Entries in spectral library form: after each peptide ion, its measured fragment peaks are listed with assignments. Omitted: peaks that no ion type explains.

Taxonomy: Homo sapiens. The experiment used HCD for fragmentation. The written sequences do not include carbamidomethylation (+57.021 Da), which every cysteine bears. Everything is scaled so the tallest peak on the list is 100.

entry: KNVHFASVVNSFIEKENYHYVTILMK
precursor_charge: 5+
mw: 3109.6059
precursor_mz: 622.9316
masses: [110.072, 120.082, 129.103, 130.087, 136.077, 147.114, 159.114, 187.109, 214.120, 215.140, 226.120, 240.136, 258.147, 278.155, 313.676, 349.195, 391.239, 461.264, 462.248, 479.276, 605.370, 626.339, 704.446, 769.911, 834.431, 867.506, 883.483, 1004.562]
heights: [36, 100, 34, 16, 25, 20, 15, 13, 6, 7, 7, 16, 6, 20, 6, 7, 15, 7, 22, 49, 19, 7, 15, 7, 6, 27, 8, 6]
annotation: ["imm H", "imm F", "y1-18", "y1-17", "imm Y", "y1", "int. SV-28", "int. SV", "int. NV", "int. TI", "b2-17", "int. EK-18", "int. EK", "y2", "b5^2+", "b6^2+", "y3", "b4-18", "b4-17", "b4", "y5", "b5", "y6", "y12^2+", "y13^2+", "y7", "b8", "y8"]
Confidence: 0.99